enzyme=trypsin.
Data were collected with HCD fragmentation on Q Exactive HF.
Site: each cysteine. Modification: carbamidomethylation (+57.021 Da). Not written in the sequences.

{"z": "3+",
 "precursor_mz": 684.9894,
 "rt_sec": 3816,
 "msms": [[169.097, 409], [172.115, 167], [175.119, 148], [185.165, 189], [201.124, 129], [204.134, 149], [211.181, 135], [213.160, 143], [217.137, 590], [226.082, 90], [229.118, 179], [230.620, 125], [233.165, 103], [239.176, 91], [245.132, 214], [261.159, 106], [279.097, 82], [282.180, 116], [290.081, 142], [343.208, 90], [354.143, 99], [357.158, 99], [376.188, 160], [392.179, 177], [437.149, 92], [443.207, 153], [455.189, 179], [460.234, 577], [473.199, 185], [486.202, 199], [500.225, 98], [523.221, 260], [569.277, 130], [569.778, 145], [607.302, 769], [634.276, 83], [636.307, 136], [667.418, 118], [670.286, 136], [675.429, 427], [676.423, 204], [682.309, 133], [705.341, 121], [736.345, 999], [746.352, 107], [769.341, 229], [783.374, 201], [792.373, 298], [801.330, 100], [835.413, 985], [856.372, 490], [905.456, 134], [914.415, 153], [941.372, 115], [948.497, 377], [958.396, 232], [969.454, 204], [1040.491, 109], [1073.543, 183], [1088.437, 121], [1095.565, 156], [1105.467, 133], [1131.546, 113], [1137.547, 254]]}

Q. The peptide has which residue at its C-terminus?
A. Arginine, symbol R.

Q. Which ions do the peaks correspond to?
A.
* 175.12 = y1 +R
* 460.23 = y4 +PGM
* 230.62 = y4++
* 607.30 = y5 +F
* 736.35 = y6 +E
* 835.41 = y7 +V
* 948.50 = y8 +L
* 1095.57 = y9 +F
* 473.20 = b4
* 958.40 = b8
* 1105.47 = b9 +F
* 443.21 = y4-NH3
* 226.08 = b2-H2O
* 354.14 = b3-H2O
* 455.19 = b4-H2O
* 941.37 = b8-NH3
* 1088.44 = b9-NH3
* 357.16 = PVC internal
* 376.19 = VEF internal
* 437.15 = CEF internal
* 486.20 = PVCE internal
* 746.35 = PVCEFL internal

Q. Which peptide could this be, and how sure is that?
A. ENQTPVCEFLVEFPGMR (prob. 0.99)

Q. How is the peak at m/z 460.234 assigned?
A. The ion observed at m/z 460.234 is y4. It represents the last 4 residues (PGMR), charge 1+.

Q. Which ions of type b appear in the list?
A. b4, b8 and b9.

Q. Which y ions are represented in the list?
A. y1, y4, y5, y6, y7, y8 and y9.